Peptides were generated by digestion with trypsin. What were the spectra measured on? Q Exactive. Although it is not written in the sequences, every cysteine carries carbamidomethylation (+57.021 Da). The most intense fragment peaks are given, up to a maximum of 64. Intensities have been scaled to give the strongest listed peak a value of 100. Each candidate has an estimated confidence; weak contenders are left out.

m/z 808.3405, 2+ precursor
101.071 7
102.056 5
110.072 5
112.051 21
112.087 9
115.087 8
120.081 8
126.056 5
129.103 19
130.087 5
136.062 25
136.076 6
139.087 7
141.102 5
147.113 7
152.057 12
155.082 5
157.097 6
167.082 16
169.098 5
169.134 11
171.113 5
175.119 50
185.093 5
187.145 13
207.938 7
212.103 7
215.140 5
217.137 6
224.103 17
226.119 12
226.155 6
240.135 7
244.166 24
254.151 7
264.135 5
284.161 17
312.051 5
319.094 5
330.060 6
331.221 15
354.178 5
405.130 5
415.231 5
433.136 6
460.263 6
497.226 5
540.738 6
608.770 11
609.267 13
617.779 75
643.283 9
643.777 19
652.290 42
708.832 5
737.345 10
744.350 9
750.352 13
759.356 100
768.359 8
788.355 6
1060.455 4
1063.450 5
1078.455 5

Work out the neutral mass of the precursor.
1614.666 Da, the result of (m/z minus 1.00728) times 2.

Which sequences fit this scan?
#1 TLS(+79.97)PGSGMSEEERR: high, 99%

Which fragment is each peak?
y1 = 175.119; y2 = 331.221; y3 = 460.263; y8++ = 497.226; y9++ = 540.738; y11++ = 617.779; b2 = 215.140; y6-NH3 = 788.355; y9-NH3 = 1063.450; y11-H2O++ = 608.770; y11-NH3++ = 609.267; y12-H3PO4++ = 652.290; y13-H3PO4++ = 708.832; b3-H3PO4 = 284.161; a2 = 187.145; prec-H3PO4++ = 759.356; internal PG = 155.082; imm. E = 102.056; imm. R-NH3 = 112.087

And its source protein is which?
Uncharacterized protein (NCU00541, V5IQL3), residues 186 to 199.

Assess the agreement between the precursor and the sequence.
m/z (calc) = 808.3427; error = -2.8 ppm.

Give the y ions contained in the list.
y1, y2, y3, y8, y9 and y11.

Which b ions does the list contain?
b2.